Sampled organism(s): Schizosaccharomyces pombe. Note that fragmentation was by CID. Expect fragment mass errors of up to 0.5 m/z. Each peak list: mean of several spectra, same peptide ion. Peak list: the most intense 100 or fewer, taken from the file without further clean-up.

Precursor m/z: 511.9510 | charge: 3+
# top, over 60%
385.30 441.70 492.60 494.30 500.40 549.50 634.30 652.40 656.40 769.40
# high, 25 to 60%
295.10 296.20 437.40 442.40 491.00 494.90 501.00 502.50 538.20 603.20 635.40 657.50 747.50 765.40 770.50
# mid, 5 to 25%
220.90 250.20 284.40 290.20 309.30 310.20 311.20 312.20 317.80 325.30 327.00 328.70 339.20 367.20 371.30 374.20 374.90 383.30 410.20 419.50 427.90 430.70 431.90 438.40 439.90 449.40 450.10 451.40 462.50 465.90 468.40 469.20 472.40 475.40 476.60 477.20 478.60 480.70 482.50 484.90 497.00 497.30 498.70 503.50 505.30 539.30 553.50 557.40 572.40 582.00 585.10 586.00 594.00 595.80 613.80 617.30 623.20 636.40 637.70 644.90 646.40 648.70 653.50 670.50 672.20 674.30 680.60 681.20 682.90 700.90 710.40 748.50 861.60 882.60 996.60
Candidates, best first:
1. RSEIVALINTFDR (prob. 0.99)
Mods: none; Molecular formula: C67H112N20O21; Monoisotopic mass: 1532.8311 Da; Explained intensity: 36%; Backbone bonds with an ion: 7 of 12; From protein: ERO1-like protein 2 (ero12, Q9Y7P1)
Fragment annotation:
mz,ion
290.20,y2
328.70,b6^2
383.30,y6^2
385.30,b7^2
437.40,y3
439.90,y7^2
441.70,b8^2
475.40,y8^2
538.20,y4
539.30,y4+i
549.50,b10^2
557.40,a5
572.40,y10-H2O^2
623.20,b11^2
652.40,y5
653.50,y5+i
656.40,b6
657.50,b6+i
680.60,b12^2 or y12-H2O^2
765.40,y6
769.40,b7
770.50,b7+i
882.60,b8
996.60,b9